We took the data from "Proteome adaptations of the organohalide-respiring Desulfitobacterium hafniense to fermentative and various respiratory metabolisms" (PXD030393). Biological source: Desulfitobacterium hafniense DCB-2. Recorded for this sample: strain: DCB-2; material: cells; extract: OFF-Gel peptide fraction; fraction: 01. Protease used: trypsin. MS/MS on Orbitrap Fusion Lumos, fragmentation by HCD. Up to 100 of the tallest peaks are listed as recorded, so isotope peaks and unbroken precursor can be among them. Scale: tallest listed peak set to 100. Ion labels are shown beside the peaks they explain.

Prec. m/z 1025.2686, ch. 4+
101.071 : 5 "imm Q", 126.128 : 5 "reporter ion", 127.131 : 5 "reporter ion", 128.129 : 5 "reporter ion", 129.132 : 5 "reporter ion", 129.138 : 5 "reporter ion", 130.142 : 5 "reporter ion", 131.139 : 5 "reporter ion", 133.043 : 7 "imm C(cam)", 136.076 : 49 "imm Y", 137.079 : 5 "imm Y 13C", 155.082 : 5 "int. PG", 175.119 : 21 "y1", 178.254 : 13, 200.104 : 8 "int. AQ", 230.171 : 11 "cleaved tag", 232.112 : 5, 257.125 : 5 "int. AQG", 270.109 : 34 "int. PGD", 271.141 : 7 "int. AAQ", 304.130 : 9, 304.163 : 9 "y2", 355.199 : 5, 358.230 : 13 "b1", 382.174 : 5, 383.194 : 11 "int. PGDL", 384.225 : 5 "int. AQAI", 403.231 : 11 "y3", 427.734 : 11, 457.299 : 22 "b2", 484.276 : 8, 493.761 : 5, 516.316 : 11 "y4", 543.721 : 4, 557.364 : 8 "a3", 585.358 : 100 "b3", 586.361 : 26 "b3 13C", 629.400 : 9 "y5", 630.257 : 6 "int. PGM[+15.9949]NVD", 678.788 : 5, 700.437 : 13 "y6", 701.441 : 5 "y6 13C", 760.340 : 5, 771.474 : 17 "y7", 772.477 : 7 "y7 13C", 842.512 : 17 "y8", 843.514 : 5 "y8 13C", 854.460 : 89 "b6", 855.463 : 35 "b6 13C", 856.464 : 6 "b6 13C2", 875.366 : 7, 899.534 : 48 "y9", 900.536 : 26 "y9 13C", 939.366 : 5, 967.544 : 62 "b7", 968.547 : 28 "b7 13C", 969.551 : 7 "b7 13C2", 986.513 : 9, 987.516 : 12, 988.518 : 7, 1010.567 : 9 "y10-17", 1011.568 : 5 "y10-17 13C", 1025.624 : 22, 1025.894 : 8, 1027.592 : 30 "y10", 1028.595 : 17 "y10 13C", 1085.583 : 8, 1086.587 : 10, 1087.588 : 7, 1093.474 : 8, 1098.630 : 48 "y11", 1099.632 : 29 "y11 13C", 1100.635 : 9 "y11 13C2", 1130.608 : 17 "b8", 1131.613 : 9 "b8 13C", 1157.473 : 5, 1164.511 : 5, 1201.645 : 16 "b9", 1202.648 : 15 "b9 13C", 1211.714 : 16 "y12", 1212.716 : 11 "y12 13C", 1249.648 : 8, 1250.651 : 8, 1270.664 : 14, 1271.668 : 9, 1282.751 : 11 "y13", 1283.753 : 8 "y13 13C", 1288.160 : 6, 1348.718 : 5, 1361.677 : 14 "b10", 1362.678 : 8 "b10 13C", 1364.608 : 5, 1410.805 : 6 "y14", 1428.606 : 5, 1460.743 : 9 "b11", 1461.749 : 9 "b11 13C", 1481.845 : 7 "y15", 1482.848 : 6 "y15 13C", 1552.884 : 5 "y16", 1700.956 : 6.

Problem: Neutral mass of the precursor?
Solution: 4097.045 Da, from (m/z − 1.00728) × 4.

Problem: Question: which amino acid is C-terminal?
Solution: Residue: arginine (R).

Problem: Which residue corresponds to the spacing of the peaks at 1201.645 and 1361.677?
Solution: Observed difference: 160.032. Matching residue: cysteine (C) with carbamidomethylation. Residue mass: 160.031.

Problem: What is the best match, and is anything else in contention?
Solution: [+229.1629]-QVQPGDLYAC[+57.0215]VPGM[+15.9949]NVDGHDFAAQAIAQGAAALLVER
Confidence: 0.99

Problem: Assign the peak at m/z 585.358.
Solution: m/z 585.358 is identified as b3, representing the first 3 residues (QVQ), charge 1+.

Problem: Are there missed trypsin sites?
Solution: No missed sites.

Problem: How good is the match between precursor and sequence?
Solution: Since the calculated m/z is 1025.2648, the error works out to +3.7 ppm.

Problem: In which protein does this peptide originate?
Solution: UDP-N-acetylmuramoyl-L-alanyl-D-glutamate--2,6-diaminopimelate ligase (murE, B8FT61), residues 39 to 75.